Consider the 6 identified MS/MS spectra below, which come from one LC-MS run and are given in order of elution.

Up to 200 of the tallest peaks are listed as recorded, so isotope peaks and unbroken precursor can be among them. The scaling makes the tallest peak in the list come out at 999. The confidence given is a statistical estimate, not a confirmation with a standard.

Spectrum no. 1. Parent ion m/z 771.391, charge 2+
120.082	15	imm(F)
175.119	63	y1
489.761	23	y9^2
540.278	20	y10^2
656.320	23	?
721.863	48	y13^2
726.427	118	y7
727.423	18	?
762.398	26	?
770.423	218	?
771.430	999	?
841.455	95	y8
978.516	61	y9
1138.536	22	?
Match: VTFDTHDGPVQAVR
Estimated confidence: highly likely
Other contenders: none in contention
Formula: C67H104N20O22 | Theoretical neutral mass: 1540.7634 Da | Precursor neutral mass: 1540.767 Da

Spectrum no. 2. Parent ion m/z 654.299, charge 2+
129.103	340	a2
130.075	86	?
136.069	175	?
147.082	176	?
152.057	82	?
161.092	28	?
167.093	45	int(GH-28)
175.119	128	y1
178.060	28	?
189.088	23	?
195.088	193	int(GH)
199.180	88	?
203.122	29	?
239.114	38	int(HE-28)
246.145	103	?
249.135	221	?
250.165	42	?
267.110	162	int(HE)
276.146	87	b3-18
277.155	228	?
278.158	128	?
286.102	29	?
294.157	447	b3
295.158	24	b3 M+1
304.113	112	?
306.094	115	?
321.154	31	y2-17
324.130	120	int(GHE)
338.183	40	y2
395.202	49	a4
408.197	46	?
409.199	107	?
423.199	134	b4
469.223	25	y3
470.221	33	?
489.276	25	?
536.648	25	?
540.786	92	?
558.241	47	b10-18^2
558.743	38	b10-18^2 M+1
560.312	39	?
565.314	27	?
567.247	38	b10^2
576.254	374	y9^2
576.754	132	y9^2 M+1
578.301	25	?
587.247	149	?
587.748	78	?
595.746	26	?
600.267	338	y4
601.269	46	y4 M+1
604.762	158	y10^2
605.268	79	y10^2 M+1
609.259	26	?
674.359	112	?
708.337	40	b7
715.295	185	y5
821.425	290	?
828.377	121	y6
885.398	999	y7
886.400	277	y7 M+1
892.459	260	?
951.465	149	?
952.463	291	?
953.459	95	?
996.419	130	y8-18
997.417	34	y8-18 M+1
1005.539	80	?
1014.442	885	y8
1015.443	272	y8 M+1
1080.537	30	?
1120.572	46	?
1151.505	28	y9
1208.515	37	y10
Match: VGHEGLDMMYR
Estimated confidence: almost certain
Other contenders: none in contention
Formula: C55H86N16O17S2 | Theoretical neutral mass: 1306.5798 Da | Precursor neutral mass: 1306.583 Da
Probable co-eluting peptide: TSDLAFNASVQR [z=2] - 189.088 is b2, 304.113 is b3, 489.276 is y4, 674.359 is y6, 821.425 is y7, 1120.572 is y10

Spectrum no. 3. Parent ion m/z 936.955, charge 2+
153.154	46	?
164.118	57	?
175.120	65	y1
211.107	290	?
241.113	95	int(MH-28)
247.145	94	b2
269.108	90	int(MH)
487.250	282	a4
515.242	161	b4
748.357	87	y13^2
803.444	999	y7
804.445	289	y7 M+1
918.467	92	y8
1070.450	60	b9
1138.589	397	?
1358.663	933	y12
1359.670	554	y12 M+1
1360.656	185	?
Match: VFMHPDLDDPFIAAER
Estimated confidence: highly likely
Other contenders: none in contention
Formula: C85H125N21O25S | Theoretical neutral mass: 1871.8876 Da | Precursor neutral mass: 1871.895 Da

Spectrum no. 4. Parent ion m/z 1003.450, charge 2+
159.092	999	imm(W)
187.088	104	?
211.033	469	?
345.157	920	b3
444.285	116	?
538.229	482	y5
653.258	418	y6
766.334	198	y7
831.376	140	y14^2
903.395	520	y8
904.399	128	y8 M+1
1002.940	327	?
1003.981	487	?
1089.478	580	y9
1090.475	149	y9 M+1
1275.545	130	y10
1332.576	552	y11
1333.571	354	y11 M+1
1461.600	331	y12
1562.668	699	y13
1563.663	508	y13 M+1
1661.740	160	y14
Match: TGWVTEGWWHIDGSSC[Carbamidomethyl]K
Estimated confidence: almost certain
Other contenders: none in contention
Formula: C90H124N24O27S | Theoretical neutral mass: 2004.8788 Da | Precursor neutral mass: 2004.885 Da

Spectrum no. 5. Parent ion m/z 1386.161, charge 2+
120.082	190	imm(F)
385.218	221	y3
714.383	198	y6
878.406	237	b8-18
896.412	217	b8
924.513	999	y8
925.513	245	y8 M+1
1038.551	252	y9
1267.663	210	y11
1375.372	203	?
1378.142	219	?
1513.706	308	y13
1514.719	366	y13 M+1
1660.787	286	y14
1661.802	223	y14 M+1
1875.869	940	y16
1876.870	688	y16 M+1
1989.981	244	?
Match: EFFGSSQLSQFMDQTNPLSEITHK
Estimated confidence: highly likely
Other contenders: none in contention
Formula: C122H183N31O41S | Theoretical neutral mass: 2770.2908 Da | Precursor neutral mass: 2770.307 Da

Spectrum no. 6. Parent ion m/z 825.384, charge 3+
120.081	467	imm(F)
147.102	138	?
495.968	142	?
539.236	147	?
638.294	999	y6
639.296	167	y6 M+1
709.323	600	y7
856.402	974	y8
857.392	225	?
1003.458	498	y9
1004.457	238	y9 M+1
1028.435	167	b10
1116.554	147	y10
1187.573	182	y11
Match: GEEGVQELADMQALFFAGGYEGR
Estimated confidence: highly likely
Other contenders: none in contention
Formula: C108H160N28O37S | Theoretical neutral mass: 2473.1220 Da | Precursor neutral mass: 2473.130 Da

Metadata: Sampled organism(s): Brucella abortus. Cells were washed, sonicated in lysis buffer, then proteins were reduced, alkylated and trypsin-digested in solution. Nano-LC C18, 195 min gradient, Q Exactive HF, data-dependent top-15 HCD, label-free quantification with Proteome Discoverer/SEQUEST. Sample conditions: strain: 104-M; material: cells. Digested with trypsin.